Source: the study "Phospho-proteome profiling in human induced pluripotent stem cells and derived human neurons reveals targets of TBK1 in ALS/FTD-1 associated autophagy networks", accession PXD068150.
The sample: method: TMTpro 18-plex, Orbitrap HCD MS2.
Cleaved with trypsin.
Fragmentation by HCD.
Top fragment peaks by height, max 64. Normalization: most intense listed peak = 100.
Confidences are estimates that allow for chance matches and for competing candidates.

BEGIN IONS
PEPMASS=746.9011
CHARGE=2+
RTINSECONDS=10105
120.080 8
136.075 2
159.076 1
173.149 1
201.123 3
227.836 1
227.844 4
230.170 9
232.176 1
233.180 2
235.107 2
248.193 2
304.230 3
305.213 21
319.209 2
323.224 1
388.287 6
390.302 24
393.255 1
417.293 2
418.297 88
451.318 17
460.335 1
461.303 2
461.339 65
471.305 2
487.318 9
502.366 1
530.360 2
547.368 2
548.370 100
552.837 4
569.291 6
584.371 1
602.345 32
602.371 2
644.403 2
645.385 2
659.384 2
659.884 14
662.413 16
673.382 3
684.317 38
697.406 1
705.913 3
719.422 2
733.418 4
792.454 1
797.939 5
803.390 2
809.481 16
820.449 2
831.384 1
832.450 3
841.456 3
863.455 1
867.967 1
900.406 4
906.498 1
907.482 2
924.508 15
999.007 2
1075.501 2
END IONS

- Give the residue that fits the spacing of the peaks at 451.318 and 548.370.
  Observed 97.052, residue mass 97.053, matched to proline (P).

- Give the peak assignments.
  y1 +K[+304.2071] 451.318, y2 +P 548.370, y3 +N 662.413, y4 +F 809.481, y5 +D 924.508, y6 +C[+47.9847] 1075.501, b1 +[+304.2071]-L 418.297, b2 +C[+47.9847] 569.291, b3 +D 684.317, b4 +F 831.384, y2-H2O 530.360, y3-H2O 644.403, y3-NH3 645.385, y4-NH3 792.454, y5-H2O 906.498, y5-NH3 907.482, a1 390.302, a4 803.390, immonium F 120.080, whole tag 305.213

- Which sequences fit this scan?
  [+304.2071]-LC[+47.9847]DFNPK[+304.2071]
Estimated confidence: 90%

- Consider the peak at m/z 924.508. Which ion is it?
  m/z 924.508: y5, the last 5 residues (DFNPK), charge 1+.

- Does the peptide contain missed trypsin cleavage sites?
  Missed sites: 0.

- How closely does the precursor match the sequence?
  A theoretical m/z of 746.9017 puts the error at -0.8 ppm.